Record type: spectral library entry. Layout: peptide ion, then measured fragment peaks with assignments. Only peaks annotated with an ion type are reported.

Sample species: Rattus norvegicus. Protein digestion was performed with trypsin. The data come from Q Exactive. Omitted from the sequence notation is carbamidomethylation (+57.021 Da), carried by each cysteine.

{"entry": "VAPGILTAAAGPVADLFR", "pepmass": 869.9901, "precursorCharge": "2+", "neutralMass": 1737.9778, "ms2": {"120.081": [31, "F immonium"],"143.118": [15, "a2"],"155.081": [32, "int PG"],"175.119": [41, "y1"],"240.171": [17, "a3"],"268.166": [64, "b3"],"325.189": [10, "b4"],"381.249": [16, "int PGIL"],"435.271": [20, "y3"],"438.273": [11, "b5"],"551.357": [7, "b6"],"817.455": [27, "y7"],"874.478": [84, "y8"],"945.514": [55, "y9"],"1016.549": [66, "y10"],"1087.591": [59, "y11"],"1188.641": [100, "y12"],"1301.732": [60, "y13"],"1568.893": [22, "y16"]}}
Probability correct: 90%

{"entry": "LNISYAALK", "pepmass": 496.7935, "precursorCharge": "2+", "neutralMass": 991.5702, "ms2": {"84.081": [3, "K-NH3 immonium"],"86.097": [100, "L/I immonium"],"129.102": [4, "y1-H2O"],"130.086": [2, "y1-NH3"],"136.076": [5, "Y immonium"],"147.113": [3, "y1"],"157.133": [14, "int AL-CO"],"185.128": [5, "int AL"],"200.139": [6, "a2"],"201.124": [2, "int IS"],"228.134": [19, "b2"],"251.103": [4, "int SY"],"341.216": [2, "b3"],"346.174": [3, "int ISY-H2O"],"364.186": [8, "int ISY"],"402.270": [4, "y4"],"435.221": [4, "int ISYA"],"565.334": [7, "y5"],"652.367": [30, "y6"],"765.448": [28, "y7"]}}
Probability correct: 85%
Alternative assignments: LNISYALAK [15%]

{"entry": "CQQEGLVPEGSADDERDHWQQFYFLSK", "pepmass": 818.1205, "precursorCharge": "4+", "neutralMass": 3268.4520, "ms2": {"227.103": [4, "int PE"],"234.145": [6, "y2"],"240.098": [2, "int QE-H2O"],"258.108": [2, "int QE"],"272.070": [3, "b2-NH3"],"284.123": [2, "int PEG"],"289.096": [10, "b2"],"300.155": [4, "int EGL"],"347.229": [3, "y3"],"383.193": [2, "int VPEG"],"417.153": [6, "b3"],"494.298": [4, "y4"],"546.194": [4, "b4"],"557.220": [2, "int PEGSAD"],"585.209": [2, "b5-H2O"],"586.193": [2, "b5-NH3"],"603.219": [9, "b5"],"657.366": [2, "y5"],"688.309": [4, "a6"],"698.296": [8, "b6-H2O"],"716.301": [14, "b6"],"804.430": [6, "y6"],"815.375": [6, "b7"],"932.486": [2, "y7"],"1383.668": [2, "y10"],"2228.997": [36, "y18"],"2358.047": [20, "y19"],"2437.073": [24, "y20-H2O"],"2455.099": [100, "y20"]}}
Probability correct: 99%